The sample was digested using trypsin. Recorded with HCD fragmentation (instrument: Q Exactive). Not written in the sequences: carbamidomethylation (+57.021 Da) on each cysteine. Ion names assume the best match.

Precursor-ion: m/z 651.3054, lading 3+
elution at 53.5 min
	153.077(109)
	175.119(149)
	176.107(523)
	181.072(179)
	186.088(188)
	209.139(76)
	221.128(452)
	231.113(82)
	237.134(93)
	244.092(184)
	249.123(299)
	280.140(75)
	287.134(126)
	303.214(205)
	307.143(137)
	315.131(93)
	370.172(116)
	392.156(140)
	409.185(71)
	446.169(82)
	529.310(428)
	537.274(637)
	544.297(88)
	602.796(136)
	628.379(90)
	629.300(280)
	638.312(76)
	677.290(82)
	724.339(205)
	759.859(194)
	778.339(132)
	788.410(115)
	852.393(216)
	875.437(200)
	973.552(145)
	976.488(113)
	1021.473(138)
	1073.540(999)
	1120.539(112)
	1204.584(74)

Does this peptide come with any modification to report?
Yes, it bears deamidation on N7.

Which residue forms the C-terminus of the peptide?
Arginine, written R.

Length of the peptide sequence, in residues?
Peptide length = 18 residues.

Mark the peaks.
y9 1073.540; y9^2 537.274; a2 221.128; y4 529.310; b2 249.123; y16^2 852.393; y2 303.214; y13^2 724.339; y7 875.437; y14^2 759.859; internal GQ 186.088; internal AGN[+0.9840] 244.092; y1 175.119; y10^2 602.796; internal TGQ 287.134; y6 788.410; y8 976.488; internal AGN[+0.9840]A 315.131; y5 628.379; b2-H2O 231.113; internal PTSC 446.169; b7 677.290; y11^2 638.312; y10 1204.584

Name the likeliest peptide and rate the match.
1. FTGQAGN[+0.9840]AMPTSCVPEKR [0.98]